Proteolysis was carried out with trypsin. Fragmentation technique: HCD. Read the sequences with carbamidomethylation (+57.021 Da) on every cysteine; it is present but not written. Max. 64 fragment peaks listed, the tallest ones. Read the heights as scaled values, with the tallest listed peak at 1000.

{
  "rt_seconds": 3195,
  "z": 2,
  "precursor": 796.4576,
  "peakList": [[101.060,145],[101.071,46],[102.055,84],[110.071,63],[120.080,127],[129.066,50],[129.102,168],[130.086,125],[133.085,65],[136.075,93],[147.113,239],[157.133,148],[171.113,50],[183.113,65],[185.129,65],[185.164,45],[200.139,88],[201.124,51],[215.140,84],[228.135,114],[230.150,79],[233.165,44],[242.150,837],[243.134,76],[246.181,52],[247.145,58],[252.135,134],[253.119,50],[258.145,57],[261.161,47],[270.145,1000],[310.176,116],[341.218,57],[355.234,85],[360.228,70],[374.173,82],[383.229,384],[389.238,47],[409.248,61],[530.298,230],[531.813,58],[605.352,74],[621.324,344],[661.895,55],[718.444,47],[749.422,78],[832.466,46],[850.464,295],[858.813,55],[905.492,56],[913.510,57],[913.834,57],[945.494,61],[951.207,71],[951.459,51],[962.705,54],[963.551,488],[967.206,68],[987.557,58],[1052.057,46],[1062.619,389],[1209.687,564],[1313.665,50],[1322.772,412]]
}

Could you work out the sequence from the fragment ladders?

A neutral mass of 1590.901 Da follows from the precursor at m/z 796.4576 with charge 2+.

Here is the y series, read from the C-terminus and starting from water plus a proton (19.018):
y1 147.113: +128.095 = K
y2 310.176: +163.063 = Y
y3 409.248: +99.072 = V
y5 621.324: +212.076 = a gap consistent with D + P
y6 749.422: +128.098 = K
y7 850.464: +101.042 = T
y8 963.551: +113.087 = L/I
y9 1062.619: +99.068 = V
y10 1209.687: +147.068 = F
y11 1322.772: +113.085 = L/I
Gap from the last y ion to MH+: 269.14 = residues not identified by this step

We read the b series from the N-terminus, starting from a proton (1.007):
b ion 270.145: +269.138 = residues not identified by this step
b ion 383.229: +113.084 = L/I
b ion 530.298: +147.069 = F

What the steps support is (269.138 Da)LFVLTK(212.076 Da)VYK; they leave the rest open. L is written for L/I.

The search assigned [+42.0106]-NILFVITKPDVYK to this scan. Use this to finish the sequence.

[+42.0106]-NI accounts for the 269.138 gap (calc. 269.138).
PD accounts for the 212.076 gap (calc. 212.080).
The whole peptide comes to 1590.902 Da, against 1590.901 measured.

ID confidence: firm, 99%
Ions assigned: 120.080 imm(F), 129.066 a1, 129.102 y1-H2O, 130.086 y1-NH3, 136.075 imm(Y), 147.113 y1, 215.140 int IT, 230.150 int TK, 233.165 int LF-CO, 242.150 a2, 247.145 int FV, 252.135 b2-H2O, 253.119 b2-NH3, 261.161 int LF, 270.145 b2, 310.176 y2, 355.234 a3, 360.228 int LFV, 383.229 b3, 409.248 y3, 530.298 b4, 531.813 y9^2, 605.352 y10^2, 621.324 y5, 661.895 y11^2, 749.422 y6, 832.466 y7-H2O, 850.464 y7, 963.551 y8, 1062.619 y9, 1209.687 y10, 1322.772 y11